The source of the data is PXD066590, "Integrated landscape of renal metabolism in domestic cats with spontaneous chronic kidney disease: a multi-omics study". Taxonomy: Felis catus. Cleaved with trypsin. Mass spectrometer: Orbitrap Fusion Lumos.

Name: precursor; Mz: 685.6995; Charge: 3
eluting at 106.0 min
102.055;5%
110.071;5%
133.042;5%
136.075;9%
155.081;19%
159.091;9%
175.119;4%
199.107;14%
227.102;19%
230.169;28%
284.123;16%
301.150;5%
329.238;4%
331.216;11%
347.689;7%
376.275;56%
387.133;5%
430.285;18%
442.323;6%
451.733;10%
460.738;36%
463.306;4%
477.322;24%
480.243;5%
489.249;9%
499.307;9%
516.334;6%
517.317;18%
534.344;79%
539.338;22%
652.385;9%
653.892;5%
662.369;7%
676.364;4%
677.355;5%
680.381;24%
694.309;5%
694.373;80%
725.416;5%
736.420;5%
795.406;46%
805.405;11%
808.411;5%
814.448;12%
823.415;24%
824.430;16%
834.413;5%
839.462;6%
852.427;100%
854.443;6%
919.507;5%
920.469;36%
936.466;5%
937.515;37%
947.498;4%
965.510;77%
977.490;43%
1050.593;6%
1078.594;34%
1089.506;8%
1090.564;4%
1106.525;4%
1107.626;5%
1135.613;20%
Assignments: 102.055 -> Imm-E, 133.042 -> Imm-C(cam), 136.075 -> Imm-Y, 155.081 -> internal GP, 199.107 -> internal PE-CO, 227.102 -> internal PE, 230.169 -> tag ion, 284.123 -> internal GPE, 331.216 -> b1, 347.689 -> y4++, 376.275 -> y1, 387.133 -> internal PEC[Carbamidomethyl], 430.285 -> b2, 451.733 -> y6-H2O++, 460.738 -> y6++, 477.322 -> y2, 480.243 -> y7-H2O++, 489.249 -> y7++, 499.307 -> b3-H2O, 516.334 -> y3-H2O, 517.317 -> b3, 534.344 -> y3, 652.385 -> a4, 662.369 -> b4-H2O, 676.364 -> y4-H2O, 680.381 -> b4, 694.373 -> y4, 795.406 -> b5, 805.405 -> y5-H2O, 823.415 -> y5, 824.430 -> a6, 834.413 -> b6-H2O, 852.427 -> b6, 920.469 -> y6, 937.515 -> a7, 947.498 -> b7-H2O, 965.510 -> b7, 977.490 -> y7, 1050.593 -> a8, 1078.594 -> b8, 1090.564 -> y8, 1107.626 -> a9, 1135.613 -> b9
Putative peptide: [TMT6plex]-TVSYN[Deamidated]GILGPEC[Carbamidomethyl]GTK[TMT6plex]
Match probability: 0.99
Modified residues: a TMT 6/10/11-plex tag on the N-terminus, deamidation on N5, carbamidomethylation on C12 and a TMT 6/10/11-plex tag on K15 | Molecular formula: C84[13C]8H149N19[15N]2O29S | Intensity explained: 88% | Bond coverage: 14 of 14 | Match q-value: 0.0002 | From protein: Protein-glutamine gamma-glutamyltransferase 2 (TGM2, A0ABI7XYT1) | Protein's organism: Felis catus